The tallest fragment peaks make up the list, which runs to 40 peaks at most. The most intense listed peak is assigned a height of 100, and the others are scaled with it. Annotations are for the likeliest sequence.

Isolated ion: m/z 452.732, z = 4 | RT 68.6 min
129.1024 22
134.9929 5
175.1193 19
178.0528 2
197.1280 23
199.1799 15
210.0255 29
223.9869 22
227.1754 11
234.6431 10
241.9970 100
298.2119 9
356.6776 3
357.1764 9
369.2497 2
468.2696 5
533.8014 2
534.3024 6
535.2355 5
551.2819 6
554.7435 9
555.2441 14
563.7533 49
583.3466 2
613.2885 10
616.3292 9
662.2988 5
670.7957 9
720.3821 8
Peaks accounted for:
| m/z | ion |
|---|---|
| 175.12 | y1 |
| 199.18 | a2 |
| 227.18 | b2 |
| 234.64 | y3^2 |
| 298.21 | b3 |
| 356.68 | y5^2 |
| 357.18 | int. AAVD |
| 369.25 | b4 |
| 535.24 | y8^2 |
| 554.74 | y9-18^2 |
| 555.24 | y9-17^2 |
| 563.75 | y9^2 |
| 583.35 | b6 |
| 613.29 | y10^2 |
| 670.80 | y11^2 |
Candidate: ILAAVDVGNQDEDHRR, probability 99%
Modifications: none
Molecular formula: C74H122N26O27
Calculated mass: 1806.8973 Da
Explained intensity: 42%
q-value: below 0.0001
Protein: Universal stress protein family (PP_2187, Q88KV2)
Organism: Pseudomonas putida
Neutral mass: 1806.899 Da
Residues the ladder does not order: N9-D11, E12-D13, H14-R15

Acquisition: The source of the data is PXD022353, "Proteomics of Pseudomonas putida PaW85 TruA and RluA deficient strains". Material from Pseudomonas putida KT2440 was analysed. Conditions of this sample: strain: PaW85 (KT2440 isogenic); material: whole cells; genotype: wild type; medium: M9 glucose + casamino acids; time: mid-log phase. enzyme=trypsin. The instrument was LTQ Orbitrap XL.